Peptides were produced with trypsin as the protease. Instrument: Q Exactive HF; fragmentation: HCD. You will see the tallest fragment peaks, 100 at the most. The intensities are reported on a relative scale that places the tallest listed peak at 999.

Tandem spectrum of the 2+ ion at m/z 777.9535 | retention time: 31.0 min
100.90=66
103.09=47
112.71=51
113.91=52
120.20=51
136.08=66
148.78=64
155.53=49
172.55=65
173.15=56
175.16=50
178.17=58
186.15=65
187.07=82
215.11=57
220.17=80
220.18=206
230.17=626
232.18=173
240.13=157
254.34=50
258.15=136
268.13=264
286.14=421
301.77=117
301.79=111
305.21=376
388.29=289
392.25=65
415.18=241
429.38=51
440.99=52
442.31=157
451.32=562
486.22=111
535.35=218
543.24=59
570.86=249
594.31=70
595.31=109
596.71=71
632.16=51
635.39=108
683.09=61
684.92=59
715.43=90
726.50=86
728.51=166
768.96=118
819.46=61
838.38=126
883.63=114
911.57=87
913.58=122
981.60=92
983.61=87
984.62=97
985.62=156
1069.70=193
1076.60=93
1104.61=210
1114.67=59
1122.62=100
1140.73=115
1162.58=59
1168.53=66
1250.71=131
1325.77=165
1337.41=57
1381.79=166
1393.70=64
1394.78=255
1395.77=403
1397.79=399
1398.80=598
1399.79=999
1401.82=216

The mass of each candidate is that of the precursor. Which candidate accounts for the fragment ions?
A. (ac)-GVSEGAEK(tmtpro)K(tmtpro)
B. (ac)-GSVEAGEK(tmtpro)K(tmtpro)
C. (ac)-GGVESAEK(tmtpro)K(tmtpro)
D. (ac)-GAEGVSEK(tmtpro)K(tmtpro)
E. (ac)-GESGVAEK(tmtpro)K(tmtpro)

The peptide is (ac)-GSVEAGEK(tmtpro)K(tmtpro) (B). Ion types: b and y; matched: 9 for A, 14 for B, 4 for C, 4 for D and 4 for E.

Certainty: 0.99
Annotated peaks:
ion	m/z
b2	187.07
a3	258.15
b3-H2O	268.13
b3	286.14
cleaved tag	305.21
b4	415.18
y1	451.32
b5	486.22
y4²⁺	535.35
b6	543.24
y5²⁺	570.86
y6²⁺	635.39
y7²⁺	684.92
p-H2O²⁺	768.96
y2	883.63
y4	1069.70
b8	1104.61
y5	1140.73